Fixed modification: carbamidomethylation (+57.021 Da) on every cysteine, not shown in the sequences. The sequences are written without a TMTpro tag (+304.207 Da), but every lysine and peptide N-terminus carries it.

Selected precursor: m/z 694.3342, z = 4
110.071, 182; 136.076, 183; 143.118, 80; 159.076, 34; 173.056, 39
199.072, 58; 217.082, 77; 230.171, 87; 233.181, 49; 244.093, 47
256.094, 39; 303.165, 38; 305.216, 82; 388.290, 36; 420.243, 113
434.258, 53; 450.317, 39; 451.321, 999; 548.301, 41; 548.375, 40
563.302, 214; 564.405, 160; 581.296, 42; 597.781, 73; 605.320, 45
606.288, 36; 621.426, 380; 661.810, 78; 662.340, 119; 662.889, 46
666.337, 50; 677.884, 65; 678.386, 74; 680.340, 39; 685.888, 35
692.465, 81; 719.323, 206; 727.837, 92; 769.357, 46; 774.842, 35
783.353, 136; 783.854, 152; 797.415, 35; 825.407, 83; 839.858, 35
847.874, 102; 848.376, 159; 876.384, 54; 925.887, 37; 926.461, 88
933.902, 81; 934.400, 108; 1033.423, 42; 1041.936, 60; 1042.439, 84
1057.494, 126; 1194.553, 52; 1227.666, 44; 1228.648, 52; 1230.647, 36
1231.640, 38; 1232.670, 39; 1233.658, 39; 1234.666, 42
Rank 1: DQGGYTMHQDQEGDTDAGLK
Est. probability: 99%
PTMs: only the fixed ones
Elemental formula: C103[13C]14H182N28[15N]4O43S
Precursor mass error: -1.2 ppm
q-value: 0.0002
Observed mass: 2773.308 Da
Order taken from the database: T15-D16
What each peak is:
y1: 451.321
y2: 564.405
y3: 621.426
y4: 692.465
b1: 420.243
b2: 548.301
b3: 605.320
b4: 662.340
b5: 825.407
b6: 926.461
b7: 1057.494
b8: 1194.553
b8^2: 597.781
b9^2: 661.810
b10^2: 719.323
b11^2: 783.353
b12^2: 847.874
b13^2: 876.384
b14^2: 933.902
b16^2: 1041.936
b11-NH3^2: 774.842
b16-NH3^2: 1033.423
a5: 797.415
int. GD: 173.056
int. DT-H2O: 199.072
int. DT: 217.082
int. QD: 244.093
Imm-H: 110.071
Imm-Y: 136.076
intact tag: 305.216
b11^2 isotope: 783.854
b12^2 isotope: 848.376
b14^2 isotope: 934.400
b16^2 isotope: 1042.439

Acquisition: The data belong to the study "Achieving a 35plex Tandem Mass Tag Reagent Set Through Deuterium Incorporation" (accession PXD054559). The sample was taken from Homo sapiens. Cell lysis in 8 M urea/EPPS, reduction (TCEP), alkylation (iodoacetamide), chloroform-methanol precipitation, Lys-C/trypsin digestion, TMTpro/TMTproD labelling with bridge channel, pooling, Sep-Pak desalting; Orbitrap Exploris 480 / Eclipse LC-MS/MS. The sample: material: cells. The peptides come from proteins digested with trypsin. These are HCD spectra.